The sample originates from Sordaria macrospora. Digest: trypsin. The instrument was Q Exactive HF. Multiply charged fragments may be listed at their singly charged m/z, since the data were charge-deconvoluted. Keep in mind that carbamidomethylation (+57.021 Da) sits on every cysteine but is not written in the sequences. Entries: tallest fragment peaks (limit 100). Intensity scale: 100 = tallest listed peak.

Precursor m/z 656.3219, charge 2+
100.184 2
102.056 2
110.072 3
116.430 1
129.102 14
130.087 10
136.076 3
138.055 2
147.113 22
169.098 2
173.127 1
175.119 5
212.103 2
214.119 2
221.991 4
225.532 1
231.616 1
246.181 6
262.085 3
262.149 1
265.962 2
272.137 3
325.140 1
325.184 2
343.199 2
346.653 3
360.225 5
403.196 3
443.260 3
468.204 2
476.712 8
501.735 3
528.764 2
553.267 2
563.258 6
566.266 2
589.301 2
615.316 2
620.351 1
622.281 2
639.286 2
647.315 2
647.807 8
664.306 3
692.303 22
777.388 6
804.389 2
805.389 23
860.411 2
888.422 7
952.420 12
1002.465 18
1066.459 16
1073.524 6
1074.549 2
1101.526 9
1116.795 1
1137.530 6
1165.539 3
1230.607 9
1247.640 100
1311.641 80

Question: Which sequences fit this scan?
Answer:
1. RDYQELM(ox)NVK | confident

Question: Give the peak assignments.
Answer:
- immonium E, 102.056
- y1-H2O, 129.102
- y1-NH3, 130.087
- immonium Y, 136.076
- y1, 147.113
- y2, 246.181
- b2, 272.137
- y3-NH3, 343.199
- b5++, 346.653
- y3, 360.225
- b6++, 403.196
- y4-CH4SO, 443.260
- b7-NH3++, 468.204
- b7++, 476.712
- b4, 563.258
- y5, 620.351
- precursor-H2O++, 647.315
- precursor-NH3++, 647.807
- a5, 664.306
- b5, 692.303
- a6, 777.388
- b6, 805.389
- y7-NH3, 860.411
- b7-CH4SO, 888.422
- b7, 952.420
- b8-CH4SO, 1002.465
- b8, 1066.459
- y9-H2O, 1137.530
- b9, 1165.539
- precursor, 1311.641

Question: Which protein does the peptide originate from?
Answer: Keratin, type II cytoskeletal 2 epidermal (KRT2, P35908, Homo sapiens), residues 461 to 470.

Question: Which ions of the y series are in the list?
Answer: y1, y2, y3 and y5.